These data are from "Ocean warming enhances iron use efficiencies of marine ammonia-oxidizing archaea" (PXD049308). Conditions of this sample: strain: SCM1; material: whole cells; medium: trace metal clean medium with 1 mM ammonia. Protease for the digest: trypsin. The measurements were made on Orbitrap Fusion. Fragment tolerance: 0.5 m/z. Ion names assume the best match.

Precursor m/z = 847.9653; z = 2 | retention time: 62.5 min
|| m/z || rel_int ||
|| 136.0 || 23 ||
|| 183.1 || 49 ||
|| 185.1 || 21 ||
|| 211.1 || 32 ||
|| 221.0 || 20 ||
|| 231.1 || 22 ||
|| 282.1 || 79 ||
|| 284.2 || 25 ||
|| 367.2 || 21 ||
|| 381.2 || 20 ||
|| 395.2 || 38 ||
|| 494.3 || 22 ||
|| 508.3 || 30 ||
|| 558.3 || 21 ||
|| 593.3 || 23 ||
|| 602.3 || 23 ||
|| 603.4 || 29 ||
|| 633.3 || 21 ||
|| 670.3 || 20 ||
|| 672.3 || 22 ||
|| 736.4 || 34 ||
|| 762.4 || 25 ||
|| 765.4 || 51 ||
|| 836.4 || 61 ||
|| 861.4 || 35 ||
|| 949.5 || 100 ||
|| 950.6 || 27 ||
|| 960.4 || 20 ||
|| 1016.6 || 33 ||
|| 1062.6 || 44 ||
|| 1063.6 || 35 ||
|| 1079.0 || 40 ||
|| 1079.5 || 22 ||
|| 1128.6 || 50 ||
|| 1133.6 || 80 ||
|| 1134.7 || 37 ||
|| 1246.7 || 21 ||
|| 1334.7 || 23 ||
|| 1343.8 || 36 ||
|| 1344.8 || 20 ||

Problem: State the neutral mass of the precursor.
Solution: The m/z less the proton mass (1.00728), all multiplied by 2, is 1693.916 Da.

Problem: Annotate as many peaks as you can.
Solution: 221.0 b2+, 381.2 y3+, 494.3 y4+, 558.3 y11-H2O++, 593.3 y5+, 633.3 b6+, 672.3 y13++, 765.4 y7+, 836.4 y8+, 949.5 y9+, 950.6 y9+ M+1, 1062.6 y10+, 1063.6 y10+ M+1, 1133.6 y11+, 1134.7 y11+ M+1, 1246.7 y12+, 1343.8 y13+, 1344.8 y13+ M+1

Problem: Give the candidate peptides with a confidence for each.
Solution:
  YGMPIAILAGDVLFSK (prob. 0.99)

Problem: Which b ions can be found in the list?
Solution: b2 and b6.

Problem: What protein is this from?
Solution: Polyprenyl synthetase (Nmar_0312, A9A424), residues 100 to 115.

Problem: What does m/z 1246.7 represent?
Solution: That's y12+ at m/z 1246.7, in other words the last 12 residues (IAILAGDVLFSK), charge 1+.

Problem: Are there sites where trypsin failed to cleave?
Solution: Zero.